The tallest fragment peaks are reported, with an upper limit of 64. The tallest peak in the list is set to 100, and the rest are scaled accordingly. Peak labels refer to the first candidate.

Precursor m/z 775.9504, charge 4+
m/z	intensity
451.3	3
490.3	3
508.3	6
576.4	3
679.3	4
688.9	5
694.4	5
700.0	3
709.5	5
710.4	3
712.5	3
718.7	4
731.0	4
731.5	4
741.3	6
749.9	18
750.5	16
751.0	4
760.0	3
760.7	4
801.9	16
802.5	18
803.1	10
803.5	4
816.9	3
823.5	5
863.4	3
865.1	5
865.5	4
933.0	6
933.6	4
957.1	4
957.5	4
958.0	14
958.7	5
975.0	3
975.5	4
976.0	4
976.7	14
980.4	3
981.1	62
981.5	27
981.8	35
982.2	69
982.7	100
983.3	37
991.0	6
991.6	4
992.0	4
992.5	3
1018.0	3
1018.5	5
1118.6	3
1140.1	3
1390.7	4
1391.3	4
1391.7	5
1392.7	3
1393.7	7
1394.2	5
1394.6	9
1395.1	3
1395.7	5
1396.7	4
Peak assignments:
  451.3 y1 +K(+304.21)
  508.3 y2 +G
  694.4 y4 +GE
  801.9 y9^2+
  823.5 b5
  749.9 b9^2+
Hits:
1. (+304.21)-NAYGISGVK(+304.21)PESYK(+304.21)GEGK(+304.21) | 0.90
Modifications: a TMTpro tag on the N-terminus, a TMTpro tag on K9, a TMTpro tag on K14 and a TMTpro tag on K18
Elemental formula: C115[13C]28H230N26[15N]8O40
Bonds covered: 5 of 17
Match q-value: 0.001
Species: Streptomyces formicae
Observed mass: 3099.772 Da

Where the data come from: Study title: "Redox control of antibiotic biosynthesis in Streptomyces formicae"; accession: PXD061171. Organism of origin: Streptomyces formicae. The sample: material: whole-cell biomass; medium: SFM agar; time: 5 days growth. Digestion of the proteins employed trypsin. These are CID spectra acquired on Orbitrap Eclipse. Fragment tolerance: 0.5 m/z.